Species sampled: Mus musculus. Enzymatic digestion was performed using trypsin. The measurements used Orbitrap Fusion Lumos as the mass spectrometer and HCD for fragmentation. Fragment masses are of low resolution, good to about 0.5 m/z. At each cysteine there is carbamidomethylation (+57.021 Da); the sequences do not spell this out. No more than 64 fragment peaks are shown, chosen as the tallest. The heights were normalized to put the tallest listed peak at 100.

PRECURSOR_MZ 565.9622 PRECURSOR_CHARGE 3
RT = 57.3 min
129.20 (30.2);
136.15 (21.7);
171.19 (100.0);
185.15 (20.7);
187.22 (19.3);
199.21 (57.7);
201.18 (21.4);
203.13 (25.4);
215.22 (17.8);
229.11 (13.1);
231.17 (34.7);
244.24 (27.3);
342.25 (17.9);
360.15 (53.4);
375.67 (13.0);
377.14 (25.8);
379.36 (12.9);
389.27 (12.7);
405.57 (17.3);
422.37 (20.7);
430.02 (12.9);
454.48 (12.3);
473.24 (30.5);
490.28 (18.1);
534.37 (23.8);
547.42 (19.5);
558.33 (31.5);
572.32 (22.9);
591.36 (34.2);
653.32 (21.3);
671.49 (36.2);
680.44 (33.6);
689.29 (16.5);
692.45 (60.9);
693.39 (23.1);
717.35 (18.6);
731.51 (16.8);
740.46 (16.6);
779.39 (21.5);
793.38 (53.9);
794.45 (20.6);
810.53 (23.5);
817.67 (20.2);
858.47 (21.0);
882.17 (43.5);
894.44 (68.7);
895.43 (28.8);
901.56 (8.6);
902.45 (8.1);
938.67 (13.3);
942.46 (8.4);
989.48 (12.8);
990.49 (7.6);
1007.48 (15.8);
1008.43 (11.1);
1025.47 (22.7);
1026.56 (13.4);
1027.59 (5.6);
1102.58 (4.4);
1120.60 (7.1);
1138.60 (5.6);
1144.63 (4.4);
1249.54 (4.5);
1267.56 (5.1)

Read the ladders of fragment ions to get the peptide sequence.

Neutral precursor mass: 1694.865 Da, from m/z 565.9622 at charge 3+.

y ladder (C-terminus first), start = water + proton (19.018):
y(n) 377.14: +358.12 = a gap that this step does not resolve
y(n) 490.28: +113.14 = L/I
y(n) 591.36: +101.08 = T
y(n) 692.45: +101.09 = T
y(n) 793.38: +100.93 = T
y(n) 894.44: +101.06 = T
y(n) 1025.47: +131.03 = M
y(n) 1138.60: +113.13 = L/I
y(n) 1267.56: +128.96 = E
Step from the last y ion to MH+: 428.31 = a gap that this step does not resolve

b ladder as read from the N-terminus, with a proton (1.007) as the base:
b2 199.21: +198.20 = a gap, perhaps P + T, or V + V
b(n) 558.33: +359.12 = a gap that this step does not resolve
b(n) 671.49: +113.16 = L/I

From b 199.21, y 1267.56 and the neutral mass: 230.11 = a gap, perhaps D + D, or E + T, or M + V

Reading, N- to C-terminus: (198.20 Da)(230.11 Da)ELMTTTTL(358.12 Da) (unresolved stretches are given as masses). Any L could be I.

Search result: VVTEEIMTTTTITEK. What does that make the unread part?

Gap 198.20 -> VV (198.137)
Gap 230.11 -> TE (230.090)
Gap 358.12 -> TEK (358.185)
The whole peptide comes to 1694.865 Da, against 1694.865 measured.

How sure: high, 99%
Matched peaks: 129.20 y1-H2O | 171.19 a2 | 199.21 b2 | 377.14 y3 | 473.24 y4-NH3 | 490.28 y4 | 558.33 b5 | 591.36 y5 | 653.32 b6-H2O | 671.49 b6 | 692.45 y6 | 693.39 y6 13C | 740.46 y13-H2O++ | 793.38 y7 | 794.45 y7 13C | 894.44 y8 | 895.43 y8 13C | 1025.47 y9 | 1026.56 y9 13C | 1120.60 y10-H2O | 1138.60 y10 | 1249.54 y11-H2O | 1267.56 y11